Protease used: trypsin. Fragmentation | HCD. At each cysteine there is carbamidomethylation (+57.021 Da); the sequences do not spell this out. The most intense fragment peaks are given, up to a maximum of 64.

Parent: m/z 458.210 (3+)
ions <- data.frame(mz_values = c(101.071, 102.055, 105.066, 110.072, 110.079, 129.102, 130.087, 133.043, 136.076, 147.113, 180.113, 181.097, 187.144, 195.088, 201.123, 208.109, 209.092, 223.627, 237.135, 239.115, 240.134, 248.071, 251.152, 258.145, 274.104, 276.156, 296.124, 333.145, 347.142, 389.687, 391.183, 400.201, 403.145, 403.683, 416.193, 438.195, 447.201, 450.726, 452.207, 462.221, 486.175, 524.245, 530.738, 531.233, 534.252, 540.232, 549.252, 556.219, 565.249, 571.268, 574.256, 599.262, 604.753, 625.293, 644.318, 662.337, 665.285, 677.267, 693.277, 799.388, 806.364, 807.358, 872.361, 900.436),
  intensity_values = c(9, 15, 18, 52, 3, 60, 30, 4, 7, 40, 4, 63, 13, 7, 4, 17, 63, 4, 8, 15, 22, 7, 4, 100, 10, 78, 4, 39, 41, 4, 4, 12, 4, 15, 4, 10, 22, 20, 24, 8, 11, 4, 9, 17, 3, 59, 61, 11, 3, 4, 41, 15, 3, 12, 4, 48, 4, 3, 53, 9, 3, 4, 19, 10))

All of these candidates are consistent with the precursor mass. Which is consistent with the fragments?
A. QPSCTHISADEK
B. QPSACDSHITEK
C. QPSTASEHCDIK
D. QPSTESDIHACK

It's A: QPSCTHISADEK.

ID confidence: near certain
Explained peaks:
mz,ion
147.113,y1
276.156,y2
391.183,y3
462.221,y4
549.252,y5
662.337,y6
799.388,y7
400.201,y7²⁺
900.436,y8
450.726,y8²⁺
530.738,y9²⁺
574.256,y10²⁺
129.102,y1-H2O
130.087,y1-NH3
258.145,y2-H2O
565.249,y10-H2O²⁺
208.109,b2-H2O
209.092,b2-NH3
296.124,b3-NH3
556.219,b5-H2O
693.277,b6-H2O
347.142,b6-H2O²⁺
806.364,b7-H2O
403.683,b7-H2O²⁺
447.201,b8-H2O²⁺
540.232,b10-H2O²⁺
604.753,b11-H2O²⁺
101.071,a1
452.207,p-H2O³⁺
201.123,internal-IS
239.115,internal-TH
248.071,internal-SC
251.152,internal-HI
274.104,internal-SAD
403.145,internal-SADE
486.175,internal-SCTH
102.055,Imm-E
110.072,Imm-H
133.043,Imm-C(cam)